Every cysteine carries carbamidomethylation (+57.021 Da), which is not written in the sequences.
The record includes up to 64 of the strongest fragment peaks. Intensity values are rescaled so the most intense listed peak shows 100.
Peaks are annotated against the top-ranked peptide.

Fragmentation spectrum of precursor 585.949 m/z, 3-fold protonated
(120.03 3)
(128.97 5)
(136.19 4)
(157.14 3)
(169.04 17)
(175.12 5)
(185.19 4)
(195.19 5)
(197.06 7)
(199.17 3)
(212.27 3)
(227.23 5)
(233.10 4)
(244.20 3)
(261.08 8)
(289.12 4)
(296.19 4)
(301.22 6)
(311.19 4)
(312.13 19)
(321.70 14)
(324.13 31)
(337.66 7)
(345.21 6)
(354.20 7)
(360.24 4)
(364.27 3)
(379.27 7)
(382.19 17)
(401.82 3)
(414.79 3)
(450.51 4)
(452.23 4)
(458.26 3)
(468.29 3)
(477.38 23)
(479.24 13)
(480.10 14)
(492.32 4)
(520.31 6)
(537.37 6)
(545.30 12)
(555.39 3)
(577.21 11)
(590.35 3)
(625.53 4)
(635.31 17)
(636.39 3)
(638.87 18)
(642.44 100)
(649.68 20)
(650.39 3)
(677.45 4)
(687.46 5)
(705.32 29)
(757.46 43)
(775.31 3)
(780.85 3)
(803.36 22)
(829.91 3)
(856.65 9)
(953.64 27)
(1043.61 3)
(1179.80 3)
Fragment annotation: 175.12: y1 +R, 345.21: y3 +GL, 458.26: y4 +L, 545.30: y5 +S, 642.44: y6 +P, 321.70: y6^2+, 757.46: y7 +D, 379.27: y7^2+, 856.65: y8 +V, 953.64: y9 +P, 477.38: y9^2+, 1179.80: y11 +PE, 590.35: y11^2+, 638.87: y12^2+ +P, 312.13: b3 +SGS(+79.97), 480.10: b5 +PA, 577.21: b6 +P, 803.36: b8 +PE, 649.68: b13^2+, 157.14: y1-H2O, 311.19: b4-H3PO4, 382.19: b5-H3PO4, 479.24: b6-H3PO4, 705.32: b8-H3PO4, 401.82: b9-H3PO4^2+, 452.23: a5
Proposed peptide: SGS(+79.97)PAPPEPVDPSLGLR
How sure: 75%
Could also be: S(+79.97)GSPAPPEPVDPSLGLR (20%)
The peaks do not settle the modification site.
Protein match: BAI1-associated protein 3 (BAIAP3, O94812) | Taxon: Homo sapiens | Measured neutral mass: 1754.825 Da

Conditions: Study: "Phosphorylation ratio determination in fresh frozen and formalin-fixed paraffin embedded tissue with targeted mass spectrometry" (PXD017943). Organism: Homo sapiens. Sample details: material: fresh frozen brain tissue; clinical group: glioblastoma multiforme. The spectra were recorded on Orbitrap Fusion Lumos. Fragment tolerance: 0.5 m/z.